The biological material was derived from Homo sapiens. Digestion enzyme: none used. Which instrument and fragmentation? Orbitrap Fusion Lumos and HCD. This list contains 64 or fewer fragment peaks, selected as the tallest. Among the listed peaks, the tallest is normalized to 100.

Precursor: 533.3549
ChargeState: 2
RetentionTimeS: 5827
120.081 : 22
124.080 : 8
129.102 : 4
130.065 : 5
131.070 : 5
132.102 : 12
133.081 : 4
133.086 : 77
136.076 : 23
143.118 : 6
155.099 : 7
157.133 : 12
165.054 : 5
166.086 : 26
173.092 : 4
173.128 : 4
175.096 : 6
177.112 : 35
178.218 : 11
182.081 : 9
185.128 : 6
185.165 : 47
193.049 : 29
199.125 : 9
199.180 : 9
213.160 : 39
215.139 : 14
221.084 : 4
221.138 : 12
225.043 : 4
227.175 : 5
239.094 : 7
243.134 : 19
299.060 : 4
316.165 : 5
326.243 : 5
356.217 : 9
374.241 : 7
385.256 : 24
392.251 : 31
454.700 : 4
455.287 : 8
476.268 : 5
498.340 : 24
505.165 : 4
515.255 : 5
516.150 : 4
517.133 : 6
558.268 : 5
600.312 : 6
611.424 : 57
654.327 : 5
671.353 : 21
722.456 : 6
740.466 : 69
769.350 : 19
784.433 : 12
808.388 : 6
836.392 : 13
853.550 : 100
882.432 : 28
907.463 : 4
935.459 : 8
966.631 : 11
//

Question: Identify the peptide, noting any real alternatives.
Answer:
  VLLELLPRL 99%

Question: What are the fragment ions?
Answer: y(7) (853.550); y(6) (740.466); y(5) (611.424); a(2) (185.165); b(2) (213.160); y(4) (498.340); y(3) (385.256); y(1) (132.102); y(8) (966.631); LLE internal (356.217); b(4) (455.287); y(6)-H2O (722.456); b(3) (326.243)

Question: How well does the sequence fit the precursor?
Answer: From the calculated m/z, 533.3552, an error of -0.5 ppm follows.

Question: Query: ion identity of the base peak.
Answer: At m/z 853.550: y(7), corresponding to the last 7 residues (LELLPRL), charge 1+.

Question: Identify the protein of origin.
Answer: Acetylcholine receptor subunit epsilon (CHRNE, Q04844), residues 345 to 353.

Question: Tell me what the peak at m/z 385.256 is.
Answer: m/z 385.256 is y(3): the last 3 residues (PRL), charge 1+.